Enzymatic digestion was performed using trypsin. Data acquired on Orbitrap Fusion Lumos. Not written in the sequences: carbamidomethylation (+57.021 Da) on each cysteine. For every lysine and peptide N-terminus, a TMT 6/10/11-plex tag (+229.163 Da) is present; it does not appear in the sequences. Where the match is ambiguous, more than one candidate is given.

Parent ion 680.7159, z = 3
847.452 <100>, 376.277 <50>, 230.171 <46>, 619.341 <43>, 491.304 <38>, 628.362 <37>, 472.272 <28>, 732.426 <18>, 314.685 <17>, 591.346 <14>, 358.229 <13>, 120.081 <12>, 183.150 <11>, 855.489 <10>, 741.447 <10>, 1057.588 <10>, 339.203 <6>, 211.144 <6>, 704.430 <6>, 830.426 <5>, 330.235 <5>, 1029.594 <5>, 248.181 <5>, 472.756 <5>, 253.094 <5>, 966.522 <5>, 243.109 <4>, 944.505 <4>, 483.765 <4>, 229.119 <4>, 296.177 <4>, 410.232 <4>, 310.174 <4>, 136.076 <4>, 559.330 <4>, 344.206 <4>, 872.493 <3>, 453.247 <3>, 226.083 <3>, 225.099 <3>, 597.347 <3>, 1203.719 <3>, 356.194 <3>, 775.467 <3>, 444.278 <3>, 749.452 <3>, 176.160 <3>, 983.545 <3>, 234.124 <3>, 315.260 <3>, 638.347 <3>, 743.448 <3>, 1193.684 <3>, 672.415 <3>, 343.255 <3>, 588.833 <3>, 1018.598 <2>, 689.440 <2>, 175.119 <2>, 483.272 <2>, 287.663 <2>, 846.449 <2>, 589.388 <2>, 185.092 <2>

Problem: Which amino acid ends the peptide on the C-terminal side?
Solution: Lysine (K)

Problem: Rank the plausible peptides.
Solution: QNFIDPLQNLHDK
ID confidence: 99%

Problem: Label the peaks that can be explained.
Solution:
376.277 → y1
491.304 → y2
628.362 → y3
314.685 → y3^2
741.447 → y4
855.489 → y5
983.545 → y6
1193.684 → y8
597.347 → y8^2
358.229 → b1
472.272 → b2
619.341 → b3
732.426 → b4
847.452 → b5
944.505 → b6
1057.588 → b7
966.522 → y6-NH3
483.272 → y6-H2O^2
483.765 → y6-NH3^2
588.833 → y8-NH3^2
830.426 → b5-NH3
330.235 → a1
444.278 → a2
591.346 → a3
704.430 → a4
1029.594 → a7
183.150 → internal PL-CO
211.144 → internal PL
225.099 → internal HD-CO
229.119 → internal ID
243.109 → internal QN
253.094 → internal HD
339.203 → internal PLQ
356.194 → internal LQN
453.247 → internal PLQN
120.081 → F immonium
230.171 → cleaved tag

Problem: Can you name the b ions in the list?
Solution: b1, b2, b3, b4, b5, b6 and b7.

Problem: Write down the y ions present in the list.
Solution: y1, y2, y3, y4, y5, y6 and y8.

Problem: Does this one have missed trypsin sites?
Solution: Zero missed sites.